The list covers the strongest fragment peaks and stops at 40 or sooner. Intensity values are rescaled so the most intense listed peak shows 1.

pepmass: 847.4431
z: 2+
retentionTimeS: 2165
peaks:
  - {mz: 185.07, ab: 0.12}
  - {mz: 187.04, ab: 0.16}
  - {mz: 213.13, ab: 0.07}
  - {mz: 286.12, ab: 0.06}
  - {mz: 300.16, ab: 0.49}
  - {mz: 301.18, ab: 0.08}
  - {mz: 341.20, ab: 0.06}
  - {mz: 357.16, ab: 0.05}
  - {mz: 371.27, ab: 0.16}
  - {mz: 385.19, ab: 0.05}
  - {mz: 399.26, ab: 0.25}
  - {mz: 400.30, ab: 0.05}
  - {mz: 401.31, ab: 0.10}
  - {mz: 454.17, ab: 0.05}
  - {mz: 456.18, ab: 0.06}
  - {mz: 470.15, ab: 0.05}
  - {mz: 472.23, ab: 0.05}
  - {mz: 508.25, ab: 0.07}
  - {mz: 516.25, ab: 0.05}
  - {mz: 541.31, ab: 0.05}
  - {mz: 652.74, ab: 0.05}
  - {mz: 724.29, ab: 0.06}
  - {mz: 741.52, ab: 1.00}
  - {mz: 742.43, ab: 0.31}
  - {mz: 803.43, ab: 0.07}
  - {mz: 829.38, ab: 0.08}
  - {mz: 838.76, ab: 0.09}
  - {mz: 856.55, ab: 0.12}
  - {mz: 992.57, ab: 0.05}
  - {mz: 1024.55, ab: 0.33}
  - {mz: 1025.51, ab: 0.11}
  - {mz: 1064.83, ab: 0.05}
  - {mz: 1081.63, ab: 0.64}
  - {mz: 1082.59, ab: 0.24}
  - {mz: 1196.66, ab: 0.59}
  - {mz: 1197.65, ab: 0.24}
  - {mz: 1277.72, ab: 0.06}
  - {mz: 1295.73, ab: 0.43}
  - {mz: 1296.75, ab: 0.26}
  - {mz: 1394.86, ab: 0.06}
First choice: GELVVDGPADPQDILR
Match probability: 99%
Formula: C73H120N20O26
Precursor error: +2.0 ppm
Explained intensity: 84%
Backbone bonds with an ion: 10 of 15
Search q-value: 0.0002
Explained peaks:
187.04,b2
300.16,b3
371.27,a4
399.26,b4
400.30,b4+i
401.31,y3
516.25,y4
541.31,y10^2
741.52,y6
742.43,y6+i
838.76,prec-18^2
856.55,y7
1024.55,y9
1025.51,y9+i
1081.63,y10
1082.59,y10+i
1196.66,y11
1197.65,y11+i
1277.72,y12-18
1295.73,y12
1296.75,y12+i
1394.86,y13

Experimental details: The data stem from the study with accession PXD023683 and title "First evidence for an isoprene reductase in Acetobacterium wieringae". Experimental condition: organism: enrichment culture (Acetobacterium wieringae and Comamonas sp.); material: cells; medium: H2/bicarbonate minimal medium; treatment: no isoprene; time: 10 days. Digestion: trypsin. Precursors were fragmented using HCD; instrument: Orbitrap Fusion Lumos. Expect fragment mass errors of up to 0.5 m/z.